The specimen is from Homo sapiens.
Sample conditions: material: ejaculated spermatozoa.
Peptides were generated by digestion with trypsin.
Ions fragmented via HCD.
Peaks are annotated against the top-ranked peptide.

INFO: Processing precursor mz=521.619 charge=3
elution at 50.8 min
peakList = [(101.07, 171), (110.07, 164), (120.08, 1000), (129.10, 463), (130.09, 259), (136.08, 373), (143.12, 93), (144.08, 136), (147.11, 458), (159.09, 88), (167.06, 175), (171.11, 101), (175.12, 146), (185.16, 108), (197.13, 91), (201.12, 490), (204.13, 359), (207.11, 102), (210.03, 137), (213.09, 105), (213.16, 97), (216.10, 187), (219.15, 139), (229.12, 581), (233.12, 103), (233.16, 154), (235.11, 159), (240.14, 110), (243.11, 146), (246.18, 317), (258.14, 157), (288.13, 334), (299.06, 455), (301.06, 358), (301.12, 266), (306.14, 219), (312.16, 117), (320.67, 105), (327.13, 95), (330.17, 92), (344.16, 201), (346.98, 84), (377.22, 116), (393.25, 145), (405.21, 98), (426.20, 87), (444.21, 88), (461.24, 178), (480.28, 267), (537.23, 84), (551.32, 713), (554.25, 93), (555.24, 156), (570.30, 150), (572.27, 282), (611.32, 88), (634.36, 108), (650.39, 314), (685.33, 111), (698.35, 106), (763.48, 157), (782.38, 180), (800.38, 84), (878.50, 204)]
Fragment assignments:
147.11  y1
246.18  y2
393.25  y3
197.13  y3++
480.28  y4
551.32  y5
650.39  y6
763.48  y7
878.50  y8
229.12  b2
330.17  b3
444.21  b4
572.27  b5
800.38  b7
129.10  y1-H2O
130.09  y1-NH3
312.16  b3-H2O
426.20  b4-H2O
554.25  b5-H2O
555.24  b5-NH3
201.12  a2
143.12  internal VA-CO
171.11  internal VA
185.16  internal LV-CO
207.11  internal SF-CO
213.16  internal LV
216.10  internal TN
235.11  internal SF
240.14  internal VAS-H2O
243.11  internal NQ
258.14  internal VAS
288.13  internal ASF-H2O
306.14  internal ASF
344.16  internal TNQ
405.21  internal VASF
101.07  Imm-Q
120.08  Imm-F
Best candidate: VETNQLDLVASFVK (confident)
Modified residues: none
Share of listed intensity explained: 66%
Cleavages seen: 12 of 13
Source protein: Izumo sperm-egg fusion protein 2 (IZUMO2, Q6UXV1)
Taxon: Homo sapiens